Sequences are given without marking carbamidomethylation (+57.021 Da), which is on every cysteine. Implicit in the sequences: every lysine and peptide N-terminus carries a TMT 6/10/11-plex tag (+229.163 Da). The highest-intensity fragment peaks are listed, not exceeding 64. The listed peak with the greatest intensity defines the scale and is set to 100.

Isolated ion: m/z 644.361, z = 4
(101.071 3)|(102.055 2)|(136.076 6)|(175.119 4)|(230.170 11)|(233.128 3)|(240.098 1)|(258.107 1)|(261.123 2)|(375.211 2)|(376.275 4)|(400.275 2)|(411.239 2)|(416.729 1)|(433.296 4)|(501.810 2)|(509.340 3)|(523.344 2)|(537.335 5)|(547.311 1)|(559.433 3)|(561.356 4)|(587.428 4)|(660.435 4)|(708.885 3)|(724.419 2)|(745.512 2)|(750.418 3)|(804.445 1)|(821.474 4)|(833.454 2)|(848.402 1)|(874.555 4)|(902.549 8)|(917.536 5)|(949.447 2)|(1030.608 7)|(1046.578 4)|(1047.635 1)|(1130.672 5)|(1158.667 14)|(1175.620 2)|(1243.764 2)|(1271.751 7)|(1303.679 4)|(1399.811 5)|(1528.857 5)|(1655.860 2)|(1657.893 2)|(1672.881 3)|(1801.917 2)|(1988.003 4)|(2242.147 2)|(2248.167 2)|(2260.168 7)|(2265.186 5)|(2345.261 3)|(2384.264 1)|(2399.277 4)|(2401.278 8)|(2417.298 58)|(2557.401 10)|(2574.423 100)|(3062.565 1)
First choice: KWEQQLQEEQEQKR
Est. probability: 99%
Modified residues: only the fixed ones; Chemical formula: C104[13C]12H187N28[15N]3O34; Calculated mass: 2573.4170 Da; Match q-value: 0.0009; Protein match: LIM domain only protein 7 (LMO7, Q8WWI1); Position in protein: 1349-1362
Ion assignments: {"y1": 175.119, "y3": 660.435, "y5": 917.536, "y6": 1046.578, "y7": 1175.620, "y8": 1303.679, "y9^2": 708.885, "y11": 1672.881, "y12": 1801.917, "y13": 1988.003, "b1": 587.428, "b3": 902.549, "b4": 1030.608, "b5": 1158.667, "b6": 1271.751, "b7": 1399.811, "b8": 1528.857, "b9": 1657.893, "y11-NH3": 1655.860, "a1": 559.433, "a2": 745.512, "a3": 874.555, "a5": 1130.672, "a6": 1243.764, "precursor": 2574.423, "imm(Q)": 101.071, "imm(E)": 102.055, "whole tag": 230.170}

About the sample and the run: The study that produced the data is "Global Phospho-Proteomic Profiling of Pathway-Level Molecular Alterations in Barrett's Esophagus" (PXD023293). Material from Homo sapiens was analysed. Experimental condition: material: esophageal biopsy; multiplexed: Barrett's esophagus, paired adjacent normal and non-Barrett's control biopsies. Digested with trypsin. Which instrument? Q Exactive HF-X. Peaks come from MaxQuant's processed lists, in which most multiply charged fragments are given as 1+.